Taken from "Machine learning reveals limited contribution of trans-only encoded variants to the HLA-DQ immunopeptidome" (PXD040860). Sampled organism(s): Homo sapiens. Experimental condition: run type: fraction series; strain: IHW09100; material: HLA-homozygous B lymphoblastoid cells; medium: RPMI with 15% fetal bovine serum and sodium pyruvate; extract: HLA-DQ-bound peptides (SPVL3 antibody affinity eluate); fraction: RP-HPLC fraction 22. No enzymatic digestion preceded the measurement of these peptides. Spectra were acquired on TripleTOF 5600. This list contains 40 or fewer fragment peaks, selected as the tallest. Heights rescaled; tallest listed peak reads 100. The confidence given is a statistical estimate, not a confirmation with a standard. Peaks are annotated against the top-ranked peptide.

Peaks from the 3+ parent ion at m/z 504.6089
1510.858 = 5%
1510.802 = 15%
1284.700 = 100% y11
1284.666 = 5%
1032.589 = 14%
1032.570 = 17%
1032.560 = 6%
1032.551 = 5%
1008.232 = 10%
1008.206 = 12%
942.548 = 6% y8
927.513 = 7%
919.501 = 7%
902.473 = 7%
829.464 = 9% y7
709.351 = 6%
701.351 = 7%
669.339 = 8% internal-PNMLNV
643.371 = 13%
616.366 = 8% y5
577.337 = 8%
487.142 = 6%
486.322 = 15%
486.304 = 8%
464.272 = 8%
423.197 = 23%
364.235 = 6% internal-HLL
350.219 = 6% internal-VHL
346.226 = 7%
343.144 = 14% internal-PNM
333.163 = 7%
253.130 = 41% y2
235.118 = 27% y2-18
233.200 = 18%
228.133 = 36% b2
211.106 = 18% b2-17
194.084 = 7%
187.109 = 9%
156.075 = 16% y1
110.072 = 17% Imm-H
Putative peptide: VQPNMLNVHLLPH (prob. 99%)
Modified residues: none; Molecular formula: C68H110N20O17S; Monoisotopic mass: 1510.8079 Da; Error: -2.0 ppm; From protein: Lysosomal alpha-mannosidase (MAN2B1, O00754); Position in protein: 58-70; Species: Homo sapiens; Measured neutral mass: 1510.805 Da; Order taken from the database: V1-Q2, P3-M5, N7-V8, H9-L11